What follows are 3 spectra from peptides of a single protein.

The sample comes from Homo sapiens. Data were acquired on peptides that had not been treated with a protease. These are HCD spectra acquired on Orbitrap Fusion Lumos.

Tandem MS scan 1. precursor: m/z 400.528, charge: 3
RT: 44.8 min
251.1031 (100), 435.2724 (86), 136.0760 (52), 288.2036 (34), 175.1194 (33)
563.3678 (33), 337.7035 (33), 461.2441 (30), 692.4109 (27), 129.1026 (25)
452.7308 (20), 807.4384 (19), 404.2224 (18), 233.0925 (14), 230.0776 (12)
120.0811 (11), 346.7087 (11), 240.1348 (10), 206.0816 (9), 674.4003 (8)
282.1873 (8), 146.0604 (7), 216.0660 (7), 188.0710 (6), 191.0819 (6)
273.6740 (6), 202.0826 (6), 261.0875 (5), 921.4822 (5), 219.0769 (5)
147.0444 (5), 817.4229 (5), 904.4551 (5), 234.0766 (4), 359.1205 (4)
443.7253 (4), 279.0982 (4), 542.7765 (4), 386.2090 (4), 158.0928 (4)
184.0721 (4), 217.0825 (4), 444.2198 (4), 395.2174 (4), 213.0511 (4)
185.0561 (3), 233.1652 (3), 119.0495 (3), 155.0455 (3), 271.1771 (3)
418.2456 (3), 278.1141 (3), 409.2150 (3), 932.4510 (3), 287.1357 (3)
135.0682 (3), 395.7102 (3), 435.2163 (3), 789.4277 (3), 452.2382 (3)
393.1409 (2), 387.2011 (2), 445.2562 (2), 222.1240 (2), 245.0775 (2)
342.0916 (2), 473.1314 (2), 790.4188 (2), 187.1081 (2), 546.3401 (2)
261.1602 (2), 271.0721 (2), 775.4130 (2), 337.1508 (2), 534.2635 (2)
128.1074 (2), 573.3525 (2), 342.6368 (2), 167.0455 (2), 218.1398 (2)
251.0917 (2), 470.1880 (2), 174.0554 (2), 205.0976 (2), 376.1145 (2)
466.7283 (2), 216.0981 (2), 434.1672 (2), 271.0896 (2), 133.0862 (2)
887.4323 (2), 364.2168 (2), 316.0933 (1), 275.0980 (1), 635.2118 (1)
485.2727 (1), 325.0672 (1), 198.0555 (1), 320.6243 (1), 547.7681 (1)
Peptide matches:
#1 DYNDEKFLR (confidence 99%)
Assigned peaks: y1 at 175.1194 | y2 at 288.2036 | y3 at 435.2724 | y3++ at 218.1398 | y4 at 563.3678 | y4++ at 282.1873 | y5 at 692.4109 | y5++ at 346.7087 | y6 at 807.4384 | y6++ at 404.2224 | y7 at 921.4822 | y7++ at 461.2441 | y8++ at 542.7765 | b2 at 279.0982 | b3 at 393.1409 | y1-NH3 at 158.0928 | y2-NH3 at 271.1771 | y3-NH3 at 418.2456 | y4-NH3 at 546.3401 | y4-NH3++ at 273.6740 | y5-H2O at 674.4003 | y5-H2O++ at 337.7035 | y6-H2O at 789.4277 | y6-NH3 at 790.4188 | y6-H2O++ at 395.2174 | y6-NH3++ at 395.7102 | y7-NH3 at 904.4551 | y7-H2O++ at 452.2382 | y7-NH3++ at 452.7308 | y8-NH3++ at 534.2635 | b2-H2O at 261.0875 | b3-NH3 at 376.1145 | a2 at 251.1031 | int ND-CO at 202.0826 | int DE-CO at 217.0825 | int ND at 230.0776 | int FL-CO at 233.1652 | int DE at 245.0775 | int FL at 261.1602 | int YN at 278.1141 | int NDE at 359.1205 | imm. F at 120.0811 | imm. Y at 136.0760

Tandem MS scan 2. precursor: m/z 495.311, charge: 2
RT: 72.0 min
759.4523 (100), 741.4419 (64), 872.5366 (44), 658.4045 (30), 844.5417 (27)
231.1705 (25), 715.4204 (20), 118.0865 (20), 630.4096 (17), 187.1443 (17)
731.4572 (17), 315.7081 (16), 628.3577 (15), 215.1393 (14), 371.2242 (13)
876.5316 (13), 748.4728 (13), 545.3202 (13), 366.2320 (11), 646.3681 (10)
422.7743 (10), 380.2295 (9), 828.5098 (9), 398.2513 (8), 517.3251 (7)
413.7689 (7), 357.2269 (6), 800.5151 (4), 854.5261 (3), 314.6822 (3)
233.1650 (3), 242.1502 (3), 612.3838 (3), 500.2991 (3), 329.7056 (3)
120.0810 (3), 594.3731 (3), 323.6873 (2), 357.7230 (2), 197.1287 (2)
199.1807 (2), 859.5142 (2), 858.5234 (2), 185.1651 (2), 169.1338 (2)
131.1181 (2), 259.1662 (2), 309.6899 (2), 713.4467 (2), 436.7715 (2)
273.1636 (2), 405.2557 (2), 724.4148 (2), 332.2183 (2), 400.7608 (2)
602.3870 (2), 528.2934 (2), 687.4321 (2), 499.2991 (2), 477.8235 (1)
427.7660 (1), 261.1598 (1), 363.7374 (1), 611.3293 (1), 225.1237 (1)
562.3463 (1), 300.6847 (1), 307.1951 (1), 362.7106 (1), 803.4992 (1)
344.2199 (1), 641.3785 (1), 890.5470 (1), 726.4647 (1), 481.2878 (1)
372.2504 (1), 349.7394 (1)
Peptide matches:
#1 IQRFITLV (confidence 99%)
Assigned peaks: y1 at 118.0865 | y2 at 231.1705 | y3 at 332.2183 | y6 at 748.4728 | y7 at 876.5316 | b2 at 242.1502 | b3 at 398.2513 | b4 at 545.3202 | b4++ at 273.1636 | b5 at 658.4045 | b5++ at 329.7056 | b6 at 759.4523 | b6++ at 380.2295 | b7 at 872.5366 | b7++ at 436.7715 | y7-H2O at 858.5234 | b2-NH3 at 225.1237 | b4-NH3 at 528.2934 | b5-NH3 at 641.3785 | b6-H2O at 741.4419 | b6-H2O++ at 371.2242 | b7-H2O at 854.5261 | b7-H2O++ at 427.7660 | a4 at 517.3251 | a5 at 630.4096 | a6 at 731.4572 | a7 at 844.5417 | int IT-CO at 187.1443 | int IT-H2O at 197.1287 | int IT at 215.1393 | int FI-CO at 233.1650 | int FI at 261.1598 | imm. F at 120.0810

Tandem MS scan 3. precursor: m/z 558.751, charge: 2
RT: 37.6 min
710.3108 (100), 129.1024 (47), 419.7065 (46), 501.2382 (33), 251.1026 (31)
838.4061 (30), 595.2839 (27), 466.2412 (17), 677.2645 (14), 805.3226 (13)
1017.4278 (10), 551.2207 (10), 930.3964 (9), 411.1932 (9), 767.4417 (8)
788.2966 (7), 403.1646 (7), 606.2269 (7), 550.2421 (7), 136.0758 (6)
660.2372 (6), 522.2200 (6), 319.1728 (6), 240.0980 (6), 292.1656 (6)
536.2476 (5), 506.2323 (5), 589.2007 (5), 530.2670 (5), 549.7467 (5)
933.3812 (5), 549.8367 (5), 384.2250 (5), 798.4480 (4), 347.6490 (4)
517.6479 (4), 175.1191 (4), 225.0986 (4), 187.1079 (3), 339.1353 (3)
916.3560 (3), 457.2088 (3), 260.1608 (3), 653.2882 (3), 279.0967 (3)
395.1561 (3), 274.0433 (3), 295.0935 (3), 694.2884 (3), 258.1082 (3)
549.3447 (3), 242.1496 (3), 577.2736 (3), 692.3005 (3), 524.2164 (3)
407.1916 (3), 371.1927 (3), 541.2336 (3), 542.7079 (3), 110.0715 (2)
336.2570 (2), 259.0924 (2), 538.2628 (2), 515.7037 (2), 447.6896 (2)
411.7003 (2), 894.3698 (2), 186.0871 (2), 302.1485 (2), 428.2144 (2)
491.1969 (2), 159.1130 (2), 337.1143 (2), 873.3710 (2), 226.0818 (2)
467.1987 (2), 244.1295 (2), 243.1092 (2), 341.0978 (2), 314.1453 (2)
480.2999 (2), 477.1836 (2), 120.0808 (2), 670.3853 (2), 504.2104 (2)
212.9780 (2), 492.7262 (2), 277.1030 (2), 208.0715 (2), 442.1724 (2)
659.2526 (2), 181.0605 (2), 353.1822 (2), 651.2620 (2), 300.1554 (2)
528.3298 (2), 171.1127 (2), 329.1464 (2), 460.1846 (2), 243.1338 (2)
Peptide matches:
#1 DYKDEFSGR (confidence 99%)
Assigned peaks: y1 at 175.1191 | y3 at 319.1728 | y4 at 466.2412 | y5 at 595.2839 | y6 at 710.3108 | y7 at 838.4061 | y7++ at 419.7065 | y8++ at 501.2382 | b2 at 279.0967 | b3 at 407.1916 | b4 at 522.2200 | b5 at 651.2620 | y3-NH3 at 302.1485 | y5-H2O at 577.2736 | y6-H2O at 692.3005 | y7-NH3++ at 411.1932 | y8-NH3++ at 492.7262 | b4-H2O at 504.2104 | a2 at 251.1026 | precursor-H2O++ at 549.7467 | precursor-NH3++ at 550.2421 | int KD at 244.1295 | int YK at 292.1656 | imm. F at 120.0808 | imm. Y at 136.0758

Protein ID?
Cytochrome P450 2E1 (CYP2E1, P05181).

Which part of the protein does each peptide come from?
DYKDEFSGR (92-100), DYNDEKFLR (190-198), IQRFITLV (357-364).

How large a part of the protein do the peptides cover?
26 of the 493 residues, or 5%.